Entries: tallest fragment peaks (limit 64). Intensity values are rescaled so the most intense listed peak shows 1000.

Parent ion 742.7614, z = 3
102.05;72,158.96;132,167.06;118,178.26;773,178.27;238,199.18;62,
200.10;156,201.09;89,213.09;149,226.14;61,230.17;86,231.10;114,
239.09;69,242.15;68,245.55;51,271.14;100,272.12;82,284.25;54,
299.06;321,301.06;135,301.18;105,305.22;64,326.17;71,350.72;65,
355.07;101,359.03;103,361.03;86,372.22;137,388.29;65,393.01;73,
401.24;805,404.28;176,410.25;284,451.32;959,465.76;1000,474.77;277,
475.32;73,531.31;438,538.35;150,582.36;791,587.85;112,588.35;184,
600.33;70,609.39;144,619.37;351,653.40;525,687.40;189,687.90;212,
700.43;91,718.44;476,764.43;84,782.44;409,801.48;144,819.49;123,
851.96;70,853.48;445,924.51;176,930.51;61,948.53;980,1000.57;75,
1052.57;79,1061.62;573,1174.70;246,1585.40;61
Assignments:
102.05	immonium E
200.10	int QA
201.09	int AE
213.09	int TE-H2O
231.10	int TE
242.15	int IQ
271.14	int QAA
272.12	int AAE
305.22	intact tag
404.28	b1
451.32	y1
475.32	b2
582.36	y2
619.37	b4
653.40	y3
700.43	b5-H2O
718.44	b5
764.43	y4-H2O
782.44	y4
801.48	b6-H2O
819.49	b6
853.48	y5
924.51	y6
930.51	b7-H2O
948.53	b7
1052.57	y7
1061.62	b8
1174.70	b9
Ranked matches:
- (+304.21)-VAGSVTELIQAAEAMK(+304.21) (prob. 0.99)
Elemental formula: C85[13C]14H170N20[15N]4O30S | Theoretical neutral mass: 2225.2586 Da | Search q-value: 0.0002 | Protein: Talin-1 (Tln1, P26039) | Position in protein: 2276-2291 | Species: Mus musculus | Observed mass: 2225.262 Da

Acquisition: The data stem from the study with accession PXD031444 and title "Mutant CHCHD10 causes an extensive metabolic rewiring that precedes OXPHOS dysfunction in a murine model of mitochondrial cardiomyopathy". Species: Mus musculus. Recorded for this sample: material: heart. enzyme=trypsin. Data were collected with HCD fragmentation on Orbitrap Fusion Lumos.